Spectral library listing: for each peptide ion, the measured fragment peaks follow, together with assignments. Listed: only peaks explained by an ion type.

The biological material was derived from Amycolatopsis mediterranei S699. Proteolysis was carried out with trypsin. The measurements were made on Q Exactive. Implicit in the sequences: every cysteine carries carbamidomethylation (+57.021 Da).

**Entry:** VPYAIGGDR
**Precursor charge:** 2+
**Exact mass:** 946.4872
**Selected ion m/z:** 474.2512
|| m/e || Rel. Int. || ion ||
|| 70.066 || 999 || P immonium ||
|| 86.097 || 854 || L/I immonium ||
|| 588.309 || 840 || y6 ||
|| 751.371 || 688 || y7 ||
|| 72.081 || 564 || V immonium ||
|| 424.715 || 513 || y8 2+ ||
|| 233.128 || 498 || internal PY-CO ||
|| 404.187 || 454 || y4 ||
|| 517.271 || 419 || y5 ||
|| 175.119 || 305 || y1 ||
|| 261.123 || 299 || internal PY ||
|| 332.160 || 276 || internal PYA ||
|| 197.128 || 255 || b2 ||
|| 169.133 || 245 || a2 ||
|| 136.076 || 234 || Y immonium ||
|| 848.424 || 190 || y8 ||
|| 431.227 || 67 || b4 ||
|| 207.113 || 64 || internal YA-CO ||
|| 235.108 || 55 || internal YA ||
|| 387.162 || 50 || y4-NH3 ||
|| 360.190 || 49 || b3 ||
|| 230.077 || 38 || internal GGD ||
|| 445.243 || 37 || internal PYAI ||
|| 158.092 || 34 || y1-NH3 ||
|| 403.233 || 22 || a4 ||
|| 112.087 || 19 || R-NH3 immonium ||
|| 347.164 || 19 || y3 ||
|| 88.040 || 18 || D immonium ||
Confidence: firm, 99%

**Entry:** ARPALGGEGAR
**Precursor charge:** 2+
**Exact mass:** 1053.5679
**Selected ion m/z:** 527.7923
|| m/e || Rel. Int. || ion ||
|| 827.436 || 999 || y9 ||
|| 211.119 || 764 || b2-NH3 ||
|| 175.118 || 685 || y1 ||
|| 228.145 || 421 || b2 ||
|| 86.097 || 281 || L/I immonium ||
|| 414.220 || 169 || y9 2+ ||
|| 303.176 || 146 || y3 ||
|| 752.398 || 123 || b8 ||
|| 158.092 || 116 || y1-NH3 ||
|| 286.152 || 70 || y3-NH3 ||
|| 546.260 || 69 || y6 ||
|| 112.087 || 55 || R-NH3 immonium ||
|| 809.424 || 46 || b9 ||
|| 84.045 || 44 || E-H2O immonium ||
|| 730.380 || 42 || y8 ||
|| 489.236 || 42 || y5 ||
|| 265.118 || 38 || y6-NH3 2+ ||
Confidence: firm, 99%

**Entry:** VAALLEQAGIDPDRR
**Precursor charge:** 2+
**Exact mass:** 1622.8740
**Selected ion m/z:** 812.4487
|| m/e || Rel. Int. || ion ||
|| 543.297 || 999 || y4 ||
|| 331.219 || 571 || y2 ||
|| 175.118 || 439 || y1 ||
|| 525.288 || 396 || y4-H2O ||
|| 242.148 || 286 || b3 ||
|| 383.190 || 243 || internal GIDP ||
|| 171.112 || 198 || b2 ||
|| 143.118 || 187 || a2 ||
|| 796.453 || 93 || b8 ||
|| 355.235 || 80 || b4 ||
|| 484.272 || 65 || internal LLEQ ||
|| 727.386 || 62 || y13 2+ ||
|| 526.268 || 56 || y4-NH3 ||
|| 327.238 || 55 || a4 ||
Confidence: firm, 99%

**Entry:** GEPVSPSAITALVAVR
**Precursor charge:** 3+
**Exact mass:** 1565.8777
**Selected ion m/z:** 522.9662
|| m/e || Rel. Int. || ion ||
|| 257.159 || 999 || y2-NH3 ||
|| 444.288 || 512 || y4 ||
|| 557.374 || 329 || y5 ||
|| 345.223 || 295 || y3 ||
|| 729.449 || 270 || y7 ||
|| 175.118 || 217 || y1 ||
|| 159.075 || 211 || a2 ||
|| 628.419 || 187 || y6 ||
|| 274.187 || 168 || y2 ||
|| 187.070 || 161 || b2 ||
Confidence: firm, 99%

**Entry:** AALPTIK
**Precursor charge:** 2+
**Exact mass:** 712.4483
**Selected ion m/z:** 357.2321
|| m/e || Rel. Int. || ion ||
|| 86.097 || 999 || L/I immonium ||
|| 115.087 || 251 || a2 ||
|| 143.081 || 185 || b2 ||
|| 458.298 || 158 || y4 ||
|| 70.066 || 109 || P immonium ||
|| 147.113 || 105 || y1 ||
|| 84.081 || 92 || K-NH3 immonium ||
|| 260.198 || 84 || y2 ||
|| 129.102 || 83 || y1-H2O ||
|| 130.086 || 73 || y1-NH3 ||
|| 294.181 || 61 || internal LPT-H2O ||
|| 361.244 || 32 || y3 ||
|| 312.192 || 31 || internal LPT ||
|| 571.382 || 30 || y5 ||
|| 440.282 || 28 || y4-H2O ||
|| 229.653 || 13 || y4 2+ ||
|| 256.166 || 13 || b3 ||
|| 343.235 || 10 || y3-H2O ||
Confidence: firm, 98%